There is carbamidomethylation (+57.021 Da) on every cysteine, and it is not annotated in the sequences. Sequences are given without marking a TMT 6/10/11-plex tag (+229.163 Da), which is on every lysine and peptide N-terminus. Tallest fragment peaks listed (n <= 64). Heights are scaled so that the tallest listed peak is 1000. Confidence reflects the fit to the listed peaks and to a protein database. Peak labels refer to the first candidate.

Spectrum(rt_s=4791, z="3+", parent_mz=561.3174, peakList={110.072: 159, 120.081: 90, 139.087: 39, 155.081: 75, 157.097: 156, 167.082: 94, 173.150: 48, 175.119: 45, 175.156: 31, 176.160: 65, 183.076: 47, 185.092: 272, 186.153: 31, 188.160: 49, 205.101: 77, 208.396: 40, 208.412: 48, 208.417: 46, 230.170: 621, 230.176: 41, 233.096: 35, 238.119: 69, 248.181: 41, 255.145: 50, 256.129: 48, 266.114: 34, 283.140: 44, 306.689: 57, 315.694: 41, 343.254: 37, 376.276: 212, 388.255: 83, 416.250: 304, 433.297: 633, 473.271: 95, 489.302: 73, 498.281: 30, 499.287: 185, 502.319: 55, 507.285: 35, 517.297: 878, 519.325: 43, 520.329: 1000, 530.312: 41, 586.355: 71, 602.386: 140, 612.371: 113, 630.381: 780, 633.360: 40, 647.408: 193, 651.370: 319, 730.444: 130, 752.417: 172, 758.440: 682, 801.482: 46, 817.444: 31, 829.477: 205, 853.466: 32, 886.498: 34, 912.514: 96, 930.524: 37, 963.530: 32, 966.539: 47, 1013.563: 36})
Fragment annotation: 376.276: y(1) +K; 433.297: y(2) +G; 520.329: y(3) +S; 651.370: y(4) +M; 752.417: y(5) +T; 853.466: y(6) +T; 416.250: b(1) +W; 517.297: b(2) +T; 630.381: b(3) +L; 758.440: b(4) +Q; 829.477: b(5) +A; 930.524: b(6) +T; 502.319: y(3)-H2O; 633.360: y(4)-H2O; 499.287: b(2)-H2O; 612.371: b(3)-H2O; 912.514: b(6)-H2O; 1013.563: b(7)-H2O; 388.255: a(1); 489.302: a(2); 602.386: a(3); 730.444: a(4); 801.482: a(5); 205.101: internal TM-CO; 233.096: internal TM; 230.170: tag ion
Candidate: WTLQATTMSGK
Estimated confidence: 99%
Could also be: none found
Mods: only the fixed ones | Calculated monoisotopic mass: 1680.9275 Da | Error: +1.7 ppm | Explained intensity: 74% | Bonds covered: 10 of 10 | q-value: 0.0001 | Source protein: Solute carrier family 15 member 1 (SLC15A1, P46059) | Location: 304-314 | Protein's organism: Homo sapiens | Precursor neutral mass: 1680.930 Da | Stretches of unproven order: none

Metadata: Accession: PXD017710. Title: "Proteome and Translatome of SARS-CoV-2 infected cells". Taxon: Homo sapiens. Proteins were digested with trypsin. Fragmentation: HCD; instrument: Q Exactive HF.